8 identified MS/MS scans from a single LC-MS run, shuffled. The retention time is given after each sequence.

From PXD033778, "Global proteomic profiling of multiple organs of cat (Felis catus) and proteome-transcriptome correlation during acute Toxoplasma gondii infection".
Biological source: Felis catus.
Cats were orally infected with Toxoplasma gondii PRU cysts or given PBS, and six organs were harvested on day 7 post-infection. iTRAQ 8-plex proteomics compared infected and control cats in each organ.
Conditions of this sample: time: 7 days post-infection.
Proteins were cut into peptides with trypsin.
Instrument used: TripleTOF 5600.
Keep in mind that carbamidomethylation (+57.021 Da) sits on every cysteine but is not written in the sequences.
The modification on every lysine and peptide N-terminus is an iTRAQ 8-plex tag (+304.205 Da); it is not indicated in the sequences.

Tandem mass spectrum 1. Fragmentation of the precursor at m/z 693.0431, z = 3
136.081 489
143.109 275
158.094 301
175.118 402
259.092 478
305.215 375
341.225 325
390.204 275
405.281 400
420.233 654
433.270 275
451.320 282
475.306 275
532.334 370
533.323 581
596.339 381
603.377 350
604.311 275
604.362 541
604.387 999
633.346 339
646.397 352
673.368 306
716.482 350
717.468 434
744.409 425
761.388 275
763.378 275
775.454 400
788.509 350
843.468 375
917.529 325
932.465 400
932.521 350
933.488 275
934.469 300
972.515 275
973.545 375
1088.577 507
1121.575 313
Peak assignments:
  175.118 y1
  673.368 y6
  744.409 y7
  843.468 y8
  420.233 b1
  533.323 b2
  646.397 b3
  775.454 b4
  1121.575 b7
  158.094 y1-NH3
  972.515 b6-H2O
Peptide matches: {"DLIEQSMLVALEQAGR": 0.99}
Recorded at 51.5 min

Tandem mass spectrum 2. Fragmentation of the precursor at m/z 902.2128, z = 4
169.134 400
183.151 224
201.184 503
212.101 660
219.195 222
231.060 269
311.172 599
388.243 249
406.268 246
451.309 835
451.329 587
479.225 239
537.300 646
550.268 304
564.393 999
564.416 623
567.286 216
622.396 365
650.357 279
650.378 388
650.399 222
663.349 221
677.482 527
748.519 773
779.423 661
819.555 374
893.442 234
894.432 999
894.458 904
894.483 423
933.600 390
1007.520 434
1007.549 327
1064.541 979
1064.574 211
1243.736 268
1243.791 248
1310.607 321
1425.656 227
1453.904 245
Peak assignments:
  451.309 y1
  564.393 y2
  677.482 y3
  748.519 y4
  819.555 y5
  933.600 y6
  1243.791 y9
  622.396 y9^2
  1453.904 y11
  406.268 b1
  537.300 b2
  650.378 b3
  779.423 b4
  894.458 b5
  1007.549 b6
  1064.574 b7
  1310.607 b9
  1425.656 b10
  212.101 internal PN
  231.060 internal DD
  311.172 internal PNV
  567.286 internal PNVNAA
Peptide matches: {"TMLEDLGMDDEGDDDPVPLPNVNAAILK": 0.99}
Recorded at 49.4 min

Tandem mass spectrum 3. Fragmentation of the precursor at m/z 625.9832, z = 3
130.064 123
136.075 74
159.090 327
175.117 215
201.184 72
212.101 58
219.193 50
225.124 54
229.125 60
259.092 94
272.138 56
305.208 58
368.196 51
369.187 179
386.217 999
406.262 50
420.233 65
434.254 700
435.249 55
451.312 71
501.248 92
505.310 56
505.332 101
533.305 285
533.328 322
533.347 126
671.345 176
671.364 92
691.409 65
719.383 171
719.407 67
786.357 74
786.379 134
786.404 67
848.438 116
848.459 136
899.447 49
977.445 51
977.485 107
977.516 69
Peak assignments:
  175.117 y1
  386.217 y3
  501.248 y4
  671.345 y6
  786.379 y7
  899.447 y8
  434.254 b1
  533.328 b2
  719.407 b3
  848.438 b4
  977.485 b5
  272.138 y2-NH3
  369.187 y3-NH3
  406.262 a1
  505.332 a2
  691.409 a3
  212.101 internal PN
  259.092 internal EE
  159.090 W immonium
Peptide matches: {"EVWEELDGLDPNR": 0.99}
Recorded at 42.8 min

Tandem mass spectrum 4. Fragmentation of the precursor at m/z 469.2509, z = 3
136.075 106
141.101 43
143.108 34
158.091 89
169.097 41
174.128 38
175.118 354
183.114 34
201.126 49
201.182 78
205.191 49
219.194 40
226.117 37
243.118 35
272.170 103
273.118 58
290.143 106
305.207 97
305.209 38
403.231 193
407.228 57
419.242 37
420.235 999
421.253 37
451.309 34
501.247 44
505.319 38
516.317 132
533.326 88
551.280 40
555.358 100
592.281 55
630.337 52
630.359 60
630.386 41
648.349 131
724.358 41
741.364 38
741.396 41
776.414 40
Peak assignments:
  175.118 y1
  290.143 y2
  403.231 y3
  516.317 y4
  630.359 y5
  420.235 b1
  533.326 b2
  648.349 b3
  776.414 b4
  158.091 y1-NH3
  273.118 y2-NH3
  741.396 y6-NH3
  630.337 b3-H2O
  505.319 a2
Peptide matches: {"DIDQNLIDR": 0.99}
Recorded at 27.1 min

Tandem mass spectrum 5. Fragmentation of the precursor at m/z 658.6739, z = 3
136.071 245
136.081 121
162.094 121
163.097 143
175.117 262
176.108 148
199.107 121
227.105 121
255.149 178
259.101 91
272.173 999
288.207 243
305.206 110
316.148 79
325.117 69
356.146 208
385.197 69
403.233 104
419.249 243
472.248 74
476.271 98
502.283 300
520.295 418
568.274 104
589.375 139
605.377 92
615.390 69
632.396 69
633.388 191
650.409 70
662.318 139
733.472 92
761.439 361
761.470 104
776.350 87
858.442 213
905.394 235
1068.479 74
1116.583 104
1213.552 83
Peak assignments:
  175.117 y1
  272.173 y2
  662.318 y6
  858.442 y8
  1213.552 y11
  419.249 b1
  520.295 b2
  633.388 b3
  761.439 b4
  1116.583 b7
  255.149 y2-NH3
  502.283 b2-H2O
  356.146 internal PEE
Peptide matches: {"NTLQPEEPVSTSDPR": 0.99}
Recorded at 20.6 min

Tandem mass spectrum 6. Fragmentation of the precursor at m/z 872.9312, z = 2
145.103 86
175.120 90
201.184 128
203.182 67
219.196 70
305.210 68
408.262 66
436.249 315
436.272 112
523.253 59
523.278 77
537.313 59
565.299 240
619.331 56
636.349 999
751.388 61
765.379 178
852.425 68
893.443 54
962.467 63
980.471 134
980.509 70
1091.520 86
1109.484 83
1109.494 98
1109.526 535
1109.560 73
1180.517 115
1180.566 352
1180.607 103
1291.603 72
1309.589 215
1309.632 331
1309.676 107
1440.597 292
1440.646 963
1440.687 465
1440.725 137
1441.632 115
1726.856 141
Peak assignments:
  175.120 y1
  636.349 y5
  852.425 y7
  1109.526 y9
  1180.566 y10
  565.299 b2
  765.379 b4
  893.443 b5
  1309.632 b9
  962.467 y8-H2O
  408.262 a1
Peptide matches: {"MEAEQTDLSFNR": 0.99}
Recorded at 29.4 min

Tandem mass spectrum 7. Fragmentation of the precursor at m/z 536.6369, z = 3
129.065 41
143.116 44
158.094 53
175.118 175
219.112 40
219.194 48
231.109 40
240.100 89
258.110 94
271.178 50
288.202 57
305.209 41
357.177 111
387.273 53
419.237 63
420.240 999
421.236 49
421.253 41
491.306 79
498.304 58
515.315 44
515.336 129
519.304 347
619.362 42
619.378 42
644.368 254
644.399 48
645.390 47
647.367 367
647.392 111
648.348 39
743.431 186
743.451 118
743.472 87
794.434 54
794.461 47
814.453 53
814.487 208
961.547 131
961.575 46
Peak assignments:
  175.118 y1
  288.202 y2
  387.273 y3
  515.336 y4
  644.368 y5
  743.431 y6
  814.487 y7
  961.547 y8
  420.240 b1
  519.304 b2
  647.367 b3
  794.434 b4
  158.094 y1-NH3
  271.178 y2-NH3
  498.304 y4-NH3
  491.306 a2
  619.378 a3
  219.112 internal FA
  258.110 internal EQ
  357.177 internal VEQ
Peptide matches: {"DVQFAVEQVLR": 0.99}
Recorded at 43.6 min

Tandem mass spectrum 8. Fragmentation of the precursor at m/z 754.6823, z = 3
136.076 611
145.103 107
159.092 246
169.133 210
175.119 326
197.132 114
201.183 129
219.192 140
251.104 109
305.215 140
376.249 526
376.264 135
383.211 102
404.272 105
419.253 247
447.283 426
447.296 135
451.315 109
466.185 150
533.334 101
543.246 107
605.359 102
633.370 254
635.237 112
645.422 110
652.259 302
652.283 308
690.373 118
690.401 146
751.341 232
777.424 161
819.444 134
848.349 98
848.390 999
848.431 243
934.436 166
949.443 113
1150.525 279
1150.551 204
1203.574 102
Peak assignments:
  175.119 y1
  466.185 y3
  652.259 y4
  751.341 y5
  848.390 y6
  949.443 y7
  376.249 b1
  447.283 b2
  633.370 b3
  690.401 b4
  819.444 b5
  1150.525 b8
  635.237 y4-NH3
  605.359 a3
  383.211 internal PVW
  136.076 Y immonium
  159.092 W immonium
Peptide matches: {"AAWGEDTDYTPVWCMR": 0.99}
Recorded at 41.9 min